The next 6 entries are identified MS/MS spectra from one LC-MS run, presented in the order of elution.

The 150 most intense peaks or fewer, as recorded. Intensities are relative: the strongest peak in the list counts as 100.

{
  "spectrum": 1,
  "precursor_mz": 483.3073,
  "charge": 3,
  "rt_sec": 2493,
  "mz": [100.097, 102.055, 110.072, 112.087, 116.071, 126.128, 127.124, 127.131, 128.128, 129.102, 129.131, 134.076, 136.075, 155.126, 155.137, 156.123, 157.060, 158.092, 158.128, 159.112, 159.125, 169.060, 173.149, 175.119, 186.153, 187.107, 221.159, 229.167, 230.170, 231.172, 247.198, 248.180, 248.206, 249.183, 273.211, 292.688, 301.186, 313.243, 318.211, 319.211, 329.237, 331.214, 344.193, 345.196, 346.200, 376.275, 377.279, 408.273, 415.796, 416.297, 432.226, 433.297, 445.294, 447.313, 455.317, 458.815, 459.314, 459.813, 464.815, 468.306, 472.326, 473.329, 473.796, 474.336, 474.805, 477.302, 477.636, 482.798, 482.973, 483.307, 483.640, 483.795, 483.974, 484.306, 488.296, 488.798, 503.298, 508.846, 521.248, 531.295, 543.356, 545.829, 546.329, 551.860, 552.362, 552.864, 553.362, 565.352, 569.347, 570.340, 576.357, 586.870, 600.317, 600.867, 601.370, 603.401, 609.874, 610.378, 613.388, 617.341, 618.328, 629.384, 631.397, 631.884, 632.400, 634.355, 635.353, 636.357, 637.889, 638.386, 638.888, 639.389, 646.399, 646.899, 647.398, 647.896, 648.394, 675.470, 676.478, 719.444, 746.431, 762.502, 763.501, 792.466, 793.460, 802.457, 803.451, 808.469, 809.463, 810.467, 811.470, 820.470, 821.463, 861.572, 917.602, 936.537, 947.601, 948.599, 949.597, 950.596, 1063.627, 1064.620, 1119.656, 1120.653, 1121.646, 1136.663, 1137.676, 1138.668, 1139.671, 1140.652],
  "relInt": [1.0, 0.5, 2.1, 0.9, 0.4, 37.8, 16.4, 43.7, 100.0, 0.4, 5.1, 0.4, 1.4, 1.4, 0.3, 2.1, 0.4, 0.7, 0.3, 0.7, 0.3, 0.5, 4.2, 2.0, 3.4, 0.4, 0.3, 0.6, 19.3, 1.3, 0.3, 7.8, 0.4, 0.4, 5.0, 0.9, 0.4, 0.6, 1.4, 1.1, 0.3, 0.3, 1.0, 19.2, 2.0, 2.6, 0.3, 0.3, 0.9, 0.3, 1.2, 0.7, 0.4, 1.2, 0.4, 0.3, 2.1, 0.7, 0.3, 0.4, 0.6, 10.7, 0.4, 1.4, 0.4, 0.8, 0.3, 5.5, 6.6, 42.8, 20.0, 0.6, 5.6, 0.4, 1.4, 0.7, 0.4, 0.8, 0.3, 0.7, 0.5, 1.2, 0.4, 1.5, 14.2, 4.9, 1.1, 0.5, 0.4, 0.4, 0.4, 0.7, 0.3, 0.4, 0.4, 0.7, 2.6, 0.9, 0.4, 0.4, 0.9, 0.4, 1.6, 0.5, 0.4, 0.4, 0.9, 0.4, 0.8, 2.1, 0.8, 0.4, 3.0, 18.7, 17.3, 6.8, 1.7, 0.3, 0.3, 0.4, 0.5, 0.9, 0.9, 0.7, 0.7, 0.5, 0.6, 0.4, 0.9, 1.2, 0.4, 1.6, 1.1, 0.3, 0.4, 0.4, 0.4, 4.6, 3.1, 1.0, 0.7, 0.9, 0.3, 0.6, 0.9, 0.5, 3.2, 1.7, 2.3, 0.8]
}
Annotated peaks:
- y1, 376.275
- y2, 473.329
- y3++, 415.796
- y4++, 459.314
- b3, 531.295
- b4, 618.328
- b5++, 488.296
- y2-H2O, 455.317
- b4-H2O, 600.317
- a1, 331.214
- a3, 503.298
- prec-H2O+++, 477.302
- prec+++, 483.307
- Imm-E, 102.055
- tag ion, 230.170
- reporter, 126.128
- reporter, 127.124
- reporter, 127.131
- reporter, 128.128
- reporter, 129.131
- tag ion 13C, 231.172
- y1 13C, 377.279
- y3++ 13C, 416.297
- y4++ 13C, 459.813
- y2 13C, 474.336
- prec-H2O+++ 13C, 477.636
- prec+++ 13C, 483.640
- prec+++ 13C2, 483.974
- prec+++ 13C3, 484.306
- b5++ 13C, 488.798
Proposed peptide: (+229.16)-ETASK(+229.16)PK(+229.16)
Confidence: 90%
Next best: none found

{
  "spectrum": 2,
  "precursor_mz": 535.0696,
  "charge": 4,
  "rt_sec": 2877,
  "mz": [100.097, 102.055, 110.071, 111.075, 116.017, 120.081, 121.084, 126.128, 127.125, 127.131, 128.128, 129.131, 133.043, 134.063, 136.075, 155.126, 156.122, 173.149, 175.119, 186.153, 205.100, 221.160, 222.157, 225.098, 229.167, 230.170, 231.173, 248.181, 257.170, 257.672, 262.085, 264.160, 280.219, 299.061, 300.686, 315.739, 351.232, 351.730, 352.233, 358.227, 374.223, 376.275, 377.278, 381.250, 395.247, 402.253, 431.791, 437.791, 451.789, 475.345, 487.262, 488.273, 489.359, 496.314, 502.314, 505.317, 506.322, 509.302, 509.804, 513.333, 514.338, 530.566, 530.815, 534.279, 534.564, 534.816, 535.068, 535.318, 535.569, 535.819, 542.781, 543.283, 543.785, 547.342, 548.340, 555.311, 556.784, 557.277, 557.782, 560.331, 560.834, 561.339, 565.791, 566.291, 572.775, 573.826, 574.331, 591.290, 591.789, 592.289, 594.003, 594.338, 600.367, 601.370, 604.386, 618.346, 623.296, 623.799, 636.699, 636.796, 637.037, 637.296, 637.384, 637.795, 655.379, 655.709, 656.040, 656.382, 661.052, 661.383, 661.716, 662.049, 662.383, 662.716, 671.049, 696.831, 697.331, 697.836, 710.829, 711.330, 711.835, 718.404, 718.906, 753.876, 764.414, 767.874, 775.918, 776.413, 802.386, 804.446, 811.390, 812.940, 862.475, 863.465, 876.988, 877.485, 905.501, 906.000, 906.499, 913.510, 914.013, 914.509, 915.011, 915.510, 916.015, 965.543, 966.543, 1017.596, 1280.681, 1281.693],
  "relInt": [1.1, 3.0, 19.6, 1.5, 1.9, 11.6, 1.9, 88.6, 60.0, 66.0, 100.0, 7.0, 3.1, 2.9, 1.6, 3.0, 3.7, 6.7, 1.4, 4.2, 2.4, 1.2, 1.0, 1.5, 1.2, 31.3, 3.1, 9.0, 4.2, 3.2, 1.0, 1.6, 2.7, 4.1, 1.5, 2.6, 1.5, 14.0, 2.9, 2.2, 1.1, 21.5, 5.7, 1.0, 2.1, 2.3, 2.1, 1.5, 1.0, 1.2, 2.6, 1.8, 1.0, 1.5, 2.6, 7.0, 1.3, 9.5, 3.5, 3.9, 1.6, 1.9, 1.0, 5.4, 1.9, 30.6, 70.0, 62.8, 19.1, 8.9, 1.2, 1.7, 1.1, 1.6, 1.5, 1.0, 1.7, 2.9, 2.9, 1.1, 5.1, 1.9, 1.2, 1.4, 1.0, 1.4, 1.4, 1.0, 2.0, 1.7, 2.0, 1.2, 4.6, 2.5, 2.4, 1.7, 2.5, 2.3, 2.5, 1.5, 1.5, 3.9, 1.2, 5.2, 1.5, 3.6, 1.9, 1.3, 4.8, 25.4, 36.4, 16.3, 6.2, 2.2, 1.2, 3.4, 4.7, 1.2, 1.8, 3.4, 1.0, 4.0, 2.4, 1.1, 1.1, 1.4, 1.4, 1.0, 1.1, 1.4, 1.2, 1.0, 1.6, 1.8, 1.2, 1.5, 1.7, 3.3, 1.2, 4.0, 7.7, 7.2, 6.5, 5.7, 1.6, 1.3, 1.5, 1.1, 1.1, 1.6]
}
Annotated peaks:
- y1, 376.275
- y2, 505.317
- y3++, 431.791
- y4++, 496.314
- y5++, 560.834
- y5+++, 374.223
- y6++, 618.346
- y8++, 718.404
- y9++, 775.918
- b2++, 351.730
- b3++, 395.247
- b4++, 451.789
- b5, 1017.596
- b5++, 509.302
- b6++, 573.826
- prec-H2O++++, 530.566
- prec-NH3++++, 530.815
- prec++++, 535.068
- Imm-E, 102.055
- tag ion, 230.170
- reporter, 126.128
- reporter, 127.125
- reporter, 127.131
- reporter, 128.128
- reporter, 129.131
- tag ion 13C, 231.173
- b2++ 13C, 352.233
- y1 13C, 377.278
- y2 13C, 506.322
- b5++ 13C, 509.804
- prec++++ 13C, 535.318
- prec++++ 13C2, 535.569
- prec++++ 13C3, 535.819
- y5++ 13C, 561.339
- b6++ 13C, 574.331
- y8++ 13C, 718.906
- y9++ 13C, 776.413
Proposed peptide: (+229.16)-K(+229.16)DSLDEEK(+229.16)EK(+229.16)
Confidence: 99%
Next best: none found

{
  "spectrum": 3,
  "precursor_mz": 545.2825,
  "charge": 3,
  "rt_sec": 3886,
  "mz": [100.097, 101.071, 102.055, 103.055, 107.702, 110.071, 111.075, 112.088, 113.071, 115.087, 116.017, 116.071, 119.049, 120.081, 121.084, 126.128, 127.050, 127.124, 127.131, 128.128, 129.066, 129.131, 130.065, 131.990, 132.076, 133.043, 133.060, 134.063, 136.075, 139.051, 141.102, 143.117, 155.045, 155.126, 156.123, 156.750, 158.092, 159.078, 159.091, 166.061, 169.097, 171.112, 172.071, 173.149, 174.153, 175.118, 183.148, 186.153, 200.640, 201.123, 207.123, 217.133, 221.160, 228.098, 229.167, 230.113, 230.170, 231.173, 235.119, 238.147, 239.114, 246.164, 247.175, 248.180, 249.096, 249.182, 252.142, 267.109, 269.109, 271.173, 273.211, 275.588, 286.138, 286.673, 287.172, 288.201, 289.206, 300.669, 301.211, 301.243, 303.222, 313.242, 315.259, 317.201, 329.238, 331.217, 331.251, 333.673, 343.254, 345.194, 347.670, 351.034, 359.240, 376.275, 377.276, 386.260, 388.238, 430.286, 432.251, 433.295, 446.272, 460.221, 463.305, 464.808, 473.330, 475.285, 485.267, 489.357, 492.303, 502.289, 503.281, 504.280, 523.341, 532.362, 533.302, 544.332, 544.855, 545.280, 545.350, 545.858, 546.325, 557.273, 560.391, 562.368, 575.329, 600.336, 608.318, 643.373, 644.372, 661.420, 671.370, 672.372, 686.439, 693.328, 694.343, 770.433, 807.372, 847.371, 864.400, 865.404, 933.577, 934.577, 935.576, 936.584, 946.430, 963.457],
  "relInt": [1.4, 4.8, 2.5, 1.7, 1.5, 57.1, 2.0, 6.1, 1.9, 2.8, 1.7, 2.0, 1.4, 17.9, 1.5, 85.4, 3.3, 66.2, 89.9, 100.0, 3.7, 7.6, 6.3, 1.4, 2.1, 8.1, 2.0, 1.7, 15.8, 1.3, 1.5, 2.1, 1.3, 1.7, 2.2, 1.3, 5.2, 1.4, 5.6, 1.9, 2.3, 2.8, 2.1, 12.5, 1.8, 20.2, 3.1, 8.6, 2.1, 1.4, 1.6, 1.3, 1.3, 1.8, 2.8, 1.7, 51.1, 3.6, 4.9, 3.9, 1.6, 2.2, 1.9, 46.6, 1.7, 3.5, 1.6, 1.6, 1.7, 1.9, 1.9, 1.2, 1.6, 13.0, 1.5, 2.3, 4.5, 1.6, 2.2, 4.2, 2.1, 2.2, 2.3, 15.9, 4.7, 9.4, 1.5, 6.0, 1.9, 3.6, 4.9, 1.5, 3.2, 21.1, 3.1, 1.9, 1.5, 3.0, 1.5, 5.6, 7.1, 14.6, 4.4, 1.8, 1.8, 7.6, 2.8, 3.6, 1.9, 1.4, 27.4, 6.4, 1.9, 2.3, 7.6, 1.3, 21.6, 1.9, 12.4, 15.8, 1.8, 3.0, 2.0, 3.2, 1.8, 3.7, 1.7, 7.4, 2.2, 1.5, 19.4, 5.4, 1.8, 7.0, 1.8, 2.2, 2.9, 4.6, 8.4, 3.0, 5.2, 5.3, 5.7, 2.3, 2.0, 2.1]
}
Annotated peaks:
- y1, 175.118
- y2, 288.201
- y3, 359.240
- y4, 446.272
- y5, 533.302
- y6, 693.328
- y7, 807.372
- y8, 864.400
- y9, 963.457
- b1, 317.201
- b2, 503.281
- b3, 600.336
- b4, 671.370
- b5, 770.433
- y1-NH3, 158.092
- y2-NH3, 271.173
- y8-NH3, 847.371
- y9-NH3, 946.430
- y11-H2O++, 557.273
- b2-H2O, 485.267
- a1, 289.206
- a2, 475.285
- a4, 643.373
- prec+++, 545.280
- Imm-R-NH3, 112.088
- Imm-C(cam), 133.043
- Imm-W, 159.091
- tag ion, 230.170
- reporter, 126.128
- reporter, 127.124
- reporter, 127.131
- reporter, 128.128
- reporter, 129.131
- tag ion 13C, 231.173
- b2 13C, 504.280
- a4 13C, 644.372
- b4 13C, 672.372
- y8 13C, 865.404
Proposed peptide: (+229.16)-SWPAVGNC(+57.02)SSAIR
Confidence: 99%
Next best: none found

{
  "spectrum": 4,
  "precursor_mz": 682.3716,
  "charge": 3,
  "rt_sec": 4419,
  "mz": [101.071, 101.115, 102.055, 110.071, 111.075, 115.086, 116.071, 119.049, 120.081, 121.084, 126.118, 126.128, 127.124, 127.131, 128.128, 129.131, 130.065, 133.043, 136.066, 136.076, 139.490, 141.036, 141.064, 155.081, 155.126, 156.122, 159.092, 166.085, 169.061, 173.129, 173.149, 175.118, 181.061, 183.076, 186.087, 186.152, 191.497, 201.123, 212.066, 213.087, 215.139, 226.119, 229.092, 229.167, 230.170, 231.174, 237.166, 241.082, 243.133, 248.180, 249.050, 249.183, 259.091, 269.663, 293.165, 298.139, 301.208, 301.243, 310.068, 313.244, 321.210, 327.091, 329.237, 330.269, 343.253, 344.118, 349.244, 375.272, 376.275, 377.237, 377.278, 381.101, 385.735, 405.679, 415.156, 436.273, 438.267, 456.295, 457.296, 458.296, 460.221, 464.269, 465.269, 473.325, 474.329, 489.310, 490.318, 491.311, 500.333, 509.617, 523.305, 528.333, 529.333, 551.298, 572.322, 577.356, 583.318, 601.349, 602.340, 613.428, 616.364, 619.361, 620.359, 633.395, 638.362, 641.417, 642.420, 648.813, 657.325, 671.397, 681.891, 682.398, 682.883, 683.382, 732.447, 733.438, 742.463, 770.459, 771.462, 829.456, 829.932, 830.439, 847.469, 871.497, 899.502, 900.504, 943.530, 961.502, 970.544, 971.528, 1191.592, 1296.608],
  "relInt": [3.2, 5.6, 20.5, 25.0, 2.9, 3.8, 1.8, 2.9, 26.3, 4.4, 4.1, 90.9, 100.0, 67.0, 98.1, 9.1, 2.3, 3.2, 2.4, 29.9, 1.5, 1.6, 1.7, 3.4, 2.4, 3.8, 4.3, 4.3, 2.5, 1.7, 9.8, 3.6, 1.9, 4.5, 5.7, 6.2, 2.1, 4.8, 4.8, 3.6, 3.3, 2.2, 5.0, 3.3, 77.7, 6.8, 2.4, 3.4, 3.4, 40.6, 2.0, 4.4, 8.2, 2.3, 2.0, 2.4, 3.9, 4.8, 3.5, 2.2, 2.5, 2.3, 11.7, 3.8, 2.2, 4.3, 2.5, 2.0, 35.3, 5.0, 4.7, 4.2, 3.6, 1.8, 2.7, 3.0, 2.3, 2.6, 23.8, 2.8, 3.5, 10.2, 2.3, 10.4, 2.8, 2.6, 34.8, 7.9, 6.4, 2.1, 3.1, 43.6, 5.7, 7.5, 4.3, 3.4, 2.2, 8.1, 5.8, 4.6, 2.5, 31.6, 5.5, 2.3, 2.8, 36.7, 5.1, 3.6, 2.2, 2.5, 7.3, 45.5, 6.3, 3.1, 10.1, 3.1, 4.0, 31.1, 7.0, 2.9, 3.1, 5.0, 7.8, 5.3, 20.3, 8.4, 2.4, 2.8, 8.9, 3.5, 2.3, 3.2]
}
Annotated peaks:
- y1, 376.275
- y2, 490.318
- y3, 619.361
- y4, 732.447
- y5, 847.469
- b1, 329.237
- b2, 457.296
- b3, 528.333
- b4, 641.417
- b5, 770.459
- b6, 899.502
- b7, 970.544
- y3-H2O, 601.349
- y5-H2O, 829.456
- y5-NH3, 830.439
- a1, 301.243
- a3, 500.333
- a5, 742.463
- AN internal, 186.087
- LE-CO internal, 215.139
- NN internal, 229.092
- EE-H2O internal, 241.082
- LE internal, 243.133
- EE internal, 259.091
- NND internal, 344.118
- ANND internal, 415.156
- Imm-Q, 101.071
- Imm-E, 102.055
- tag ion, 230.170
- reporter, 126.118
- reporter, 126.128
- reporter, 127.124
- reporter, 127.131
- reporter, 128.128
- reporter, 129.131
- tag ion 13C, 231.174
- y1 13C, 377.278
- b2 13C, 458.296
- b3 13C, 529.333
- y3 13C, 620.359
- b4 13C, 642.420
- b5 13C, 771.462
- b6 13C, 900.504
Proposed peptide: (+229.16)-VQALEEANNDLENK(+229.16)
Confidence: 99%
Next best: none found

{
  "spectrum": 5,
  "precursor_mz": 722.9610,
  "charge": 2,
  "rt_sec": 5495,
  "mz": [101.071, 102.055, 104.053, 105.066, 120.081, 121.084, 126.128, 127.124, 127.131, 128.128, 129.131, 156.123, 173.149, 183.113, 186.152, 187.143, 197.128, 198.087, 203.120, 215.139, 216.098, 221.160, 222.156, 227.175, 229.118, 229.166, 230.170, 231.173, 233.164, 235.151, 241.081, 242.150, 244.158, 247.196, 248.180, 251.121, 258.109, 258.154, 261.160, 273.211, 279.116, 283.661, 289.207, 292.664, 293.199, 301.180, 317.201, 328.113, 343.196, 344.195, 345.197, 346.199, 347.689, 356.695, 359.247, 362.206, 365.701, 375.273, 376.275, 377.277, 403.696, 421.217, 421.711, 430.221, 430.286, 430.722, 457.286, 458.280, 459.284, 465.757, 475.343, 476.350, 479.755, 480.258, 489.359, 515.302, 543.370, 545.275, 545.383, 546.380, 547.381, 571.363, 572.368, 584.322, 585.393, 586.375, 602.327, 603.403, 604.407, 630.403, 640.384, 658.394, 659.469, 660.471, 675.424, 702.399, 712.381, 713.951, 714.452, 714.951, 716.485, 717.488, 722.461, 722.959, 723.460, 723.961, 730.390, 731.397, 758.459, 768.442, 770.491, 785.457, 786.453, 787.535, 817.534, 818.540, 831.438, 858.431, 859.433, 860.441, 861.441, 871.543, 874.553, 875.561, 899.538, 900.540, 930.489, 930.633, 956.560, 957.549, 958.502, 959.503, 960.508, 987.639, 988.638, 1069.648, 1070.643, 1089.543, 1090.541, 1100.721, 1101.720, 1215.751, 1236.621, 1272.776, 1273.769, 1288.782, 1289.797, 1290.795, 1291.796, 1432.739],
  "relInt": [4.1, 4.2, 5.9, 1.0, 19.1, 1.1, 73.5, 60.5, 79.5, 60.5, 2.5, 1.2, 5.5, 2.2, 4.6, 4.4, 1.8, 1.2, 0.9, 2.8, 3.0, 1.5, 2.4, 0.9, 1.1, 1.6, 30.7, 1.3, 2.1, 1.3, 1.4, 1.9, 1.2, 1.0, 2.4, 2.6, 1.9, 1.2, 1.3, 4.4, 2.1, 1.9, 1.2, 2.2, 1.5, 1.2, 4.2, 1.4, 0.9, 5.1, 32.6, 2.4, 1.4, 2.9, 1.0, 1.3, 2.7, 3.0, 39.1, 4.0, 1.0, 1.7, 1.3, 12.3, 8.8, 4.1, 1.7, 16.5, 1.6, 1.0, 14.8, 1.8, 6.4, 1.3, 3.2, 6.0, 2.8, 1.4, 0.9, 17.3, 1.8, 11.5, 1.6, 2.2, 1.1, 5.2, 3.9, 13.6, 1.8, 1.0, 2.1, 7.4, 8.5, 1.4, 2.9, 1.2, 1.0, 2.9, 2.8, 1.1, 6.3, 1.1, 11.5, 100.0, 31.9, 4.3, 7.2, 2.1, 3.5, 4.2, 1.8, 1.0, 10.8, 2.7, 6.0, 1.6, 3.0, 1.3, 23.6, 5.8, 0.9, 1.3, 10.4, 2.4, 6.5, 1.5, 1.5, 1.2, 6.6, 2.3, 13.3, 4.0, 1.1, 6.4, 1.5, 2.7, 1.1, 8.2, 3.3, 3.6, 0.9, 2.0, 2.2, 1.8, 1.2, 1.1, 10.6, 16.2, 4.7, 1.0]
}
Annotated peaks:
- y1, 376.275
- y2, 489.359
- y3, 546.380
- y4, 659.469
- y6, 874.553
- y7, 987.639
- y8, 1100.721
- b1, 345.197
- b2, 458.280
- b3, 571.363
- b4, 658.394
- b5, 786.453
- b6, 899.538
- b7, 956.560
- b8, 1069.648
- y1-NH3, 359.247
- y5-NH3, 770.491
- b4-H2O, 640.384
- b5-H2O, 768.442
- a1, 317.201
- a2, 430.286
- a3, 543.370
- a4, 630.403
- a5, 758.459
- a6, 871.543
- prec-H2O++, 713.951
- prec++, 722.959
- Imm-Q, 101.071
- tag ion, 230.170
- reporter, 126.128
- reporter, 127.124
- reporter, 127.131
- reporter, 128.128
- reporter, 129.131
- tag ion 13C, 231.173
- b1 13C, 346.199
- y1 13C, 377.277
- b2 13C, 459.284
- y3 13C, 547.381
- b3 13C, 572.368
- y4 13C, 660.471
- prec-H2O++ 13C, 714.452
- prec-H2O++ 13C2, 714.951
- prec++ 13C, 723.460
- prec++ 13C2, 723.961
- y6 13C, 875.561
- b6 13C, 900.540
- y7 13C, 988.638
- b8 13C, 1070.643
- y8 13C, 1101.720
Proposed peptide: (+229.16)-DILSQLGIK(+229.16)
Confidence: 99%
Next best: none found
Likely co-fragmented peptide: (+229.16)-SPTSQEVMFLTIQVK(+229.16) [z=3] - y2 475.343, b3 515.302, y3 603.403, y4 716.485, b5 730.390, y5 817.534, b6 859.433, b7 958.502, b8 1089.543

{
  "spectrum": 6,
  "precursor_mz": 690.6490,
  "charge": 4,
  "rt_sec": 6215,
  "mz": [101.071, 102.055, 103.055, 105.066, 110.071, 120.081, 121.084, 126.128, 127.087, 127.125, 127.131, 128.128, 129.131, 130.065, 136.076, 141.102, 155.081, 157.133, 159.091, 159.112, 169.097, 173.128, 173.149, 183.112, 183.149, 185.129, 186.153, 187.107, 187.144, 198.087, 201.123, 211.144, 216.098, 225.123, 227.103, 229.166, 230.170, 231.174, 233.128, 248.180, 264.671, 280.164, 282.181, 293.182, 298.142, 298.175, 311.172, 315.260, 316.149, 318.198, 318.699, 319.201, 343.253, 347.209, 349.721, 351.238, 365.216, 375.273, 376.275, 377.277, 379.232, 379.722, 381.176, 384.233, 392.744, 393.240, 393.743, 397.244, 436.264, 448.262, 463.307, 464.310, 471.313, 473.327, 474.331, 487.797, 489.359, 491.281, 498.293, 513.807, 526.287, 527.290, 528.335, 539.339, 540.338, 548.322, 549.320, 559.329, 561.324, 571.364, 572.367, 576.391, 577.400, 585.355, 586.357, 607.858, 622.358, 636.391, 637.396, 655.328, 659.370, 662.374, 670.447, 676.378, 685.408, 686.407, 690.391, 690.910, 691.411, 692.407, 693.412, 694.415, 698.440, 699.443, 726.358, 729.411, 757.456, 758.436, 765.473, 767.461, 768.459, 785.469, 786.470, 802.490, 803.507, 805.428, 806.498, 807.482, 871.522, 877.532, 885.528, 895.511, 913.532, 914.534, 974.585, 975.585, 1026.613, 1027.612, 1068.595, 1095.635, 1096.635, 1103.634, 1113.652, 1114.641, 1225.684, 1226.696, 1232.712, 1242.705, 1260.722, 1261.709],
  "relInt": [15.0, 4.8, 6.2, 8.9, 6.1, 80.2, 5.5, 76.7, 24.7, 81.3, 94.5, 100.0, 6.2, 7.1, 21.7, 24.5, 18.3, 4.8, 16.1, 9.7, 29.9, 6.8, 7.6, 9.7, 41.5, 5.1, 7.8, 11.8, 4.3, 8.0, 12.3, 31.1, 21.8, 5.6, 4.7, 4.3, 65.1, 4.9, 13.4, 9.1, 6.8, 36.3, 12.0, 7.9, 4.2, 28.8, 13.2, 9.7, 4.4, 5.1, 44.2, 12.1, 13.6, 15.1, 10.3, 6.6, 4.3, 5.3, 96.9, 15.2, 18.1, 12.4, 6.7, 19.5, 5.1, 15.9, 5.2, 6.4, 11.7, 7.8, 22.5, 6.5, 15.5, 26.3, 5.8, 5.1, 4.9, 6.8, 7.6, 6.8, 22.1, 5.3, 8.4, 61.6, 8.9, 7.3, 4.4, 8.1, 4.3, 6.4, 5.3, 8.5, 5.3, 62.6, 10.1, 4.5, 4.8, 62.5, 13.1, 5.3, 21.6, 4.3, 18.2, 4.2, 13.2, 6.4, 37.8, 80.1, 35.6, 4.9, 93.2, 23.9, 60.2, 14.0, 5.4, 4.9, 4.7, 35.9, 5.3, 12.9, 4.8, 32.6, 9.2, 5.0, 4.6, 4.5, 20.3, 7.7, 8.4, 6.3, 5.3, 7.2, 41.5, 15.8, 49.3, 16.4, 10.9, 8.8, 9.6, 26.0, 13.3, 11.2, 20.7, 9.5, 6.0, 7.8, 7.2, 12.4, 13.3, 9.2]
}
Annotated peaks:
- y1, 376.275
- y2, 539.339
- y3, 636.391
- y3++, 318.699
- y4, 693.412
- y4++, 347.209
- y5, 806.498
- y6, 877.532
- y7, 974.585
- y7++, 487.797
- y8, 1103.634
- b1, 343.253
- b2, 471.313
- b3, 528.335
- b4, 585.355
- b5, 698.440
- b6, 785.469
- b7, 913.532
- b8, 1026.613
- b9, 1113.652
- b10, 1260.722
- y4-NH3, 676.378
- b6-H2O, 767.461
- b7-H2O, 895.511
- b9-H2O, 1095.635
- b10-H2O, 1242.705
- a1, 315.260
- a5, 670.447
- a10, 1232.712
- GP-CO internal, 127.087
- PA-CO internal, 141.102
- GP internal, 155.081
- AL-CO internal, 157.133
- SV-CO internal, 159.112
- PA internal, 169.097
- LS-CO internal, 173.128
- LS-H2O internal, 183.112
- PL-CO internal, 183.149
- AL internal, 185.129
- SV internal, 187.107
- SQ-H2O internal, 198.087
- LS internal, 201.123
- PL internal, 211.144
- SQ internal, 216.098
- EP internal, 227.103
- PLS-H2O internal, 280.164
- PAL internal, 282.181
- EPA internal, 298.142
- PLS internal, 298.175
- SVE internal, 316.149
- PLSV internal, 397.244
- PLSVE internal, 526.287
- Imm-Q, 101.071
- Imm-E, 102.055
- Imm-F, 120.081
- Imm-Y, 136.076
- tag ion, 230.170
- reporter, 126.128
- reporter, 127.125
- reporter, 127.131
- reporter, 128.128
- reporter, 129.131
- Imm-F 13C, 121.084
- tag ion 13C, 231.174
- y3++ 13C, 319.201
- y1 13C, 377.277
- PLSVE internal 13C, 527.290
- y2 13C, 540.338
- b4 13C, 586.357
- y3 13C, 637.396
- y4 13C, 694.415
- b5 13C, 699.443
- b6-H2O 13C, 768.459
- b6 13C, 786.470
- b7 13C, 914.534
- y7 13C, 975.585
- b8 13C, 1027.612
- b9-H2O 13C, 1096.635
Proposed peptide: (+229.16)-LQGGLSQLSFPLSVEPALGPYK(+229.16)
Confidence: 99%
Next best: none found

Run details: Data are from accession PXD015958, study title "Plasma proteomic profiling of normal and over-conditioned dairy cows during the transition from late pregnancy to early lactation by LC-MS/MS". Sampled organism(s): Bos taurus. Experimental condition: strain: Holstein; material: blood plasma. Proteolysis was carried out with trypsin. Acquisition was done on Q Exactive Plus.